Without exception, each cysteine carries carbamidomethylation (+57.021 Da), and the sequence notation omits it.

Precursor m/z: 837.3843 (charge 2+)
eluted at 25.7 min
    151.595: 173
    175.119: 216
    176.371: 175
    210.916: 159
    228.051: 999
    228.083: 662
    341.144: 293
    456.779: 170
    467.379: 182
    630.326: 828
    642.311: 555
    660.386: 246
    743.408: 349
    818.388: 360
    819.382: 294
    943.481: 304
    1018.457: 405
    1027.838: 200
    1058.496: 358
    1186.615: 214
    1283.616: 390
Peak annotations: 175.119 y1+, 630.326 y6+, 743.408 y7+, 943.481 y9+, 1058.496 y10+, 1283.616 y13+, 642.311 y13++, 341.144 internal PGAD
Hits:
1. STDSPGADAELPESAAR	good, 90%
PTMs: none
Formula: C67H108N20O30
Calculated monoisotopic mass: 1672.7540 Da
Intensity explained: 44%
Backbone bonds with an ion: 6 of 16
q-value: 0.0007
From protein: Beta/gamma crystallin domain-containing protein 1 (CRYBG1, Q9Y4K1)
Position in protein: 427-443
Protein's organism: Homo sapiens
Order not fixed by the main ion series: S1-S4, P5-A7, A9-E10, P12-A16

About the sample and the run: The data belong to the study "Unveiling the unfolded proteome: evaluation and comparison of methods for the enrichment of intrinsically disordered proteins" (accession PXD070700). In terms of species, the sample is from Homo sapiens. Conditions of this sample: strain: MDA-MB-231; material: cells; health: breast adenocarcinoma; medium: DMEM with 10% fetal bovine serum; extract: perchloric acid extraction (5%). The protease here was trypsin. Precursors were fragmented using HCD; instrument: Orbitrap Exploris 240.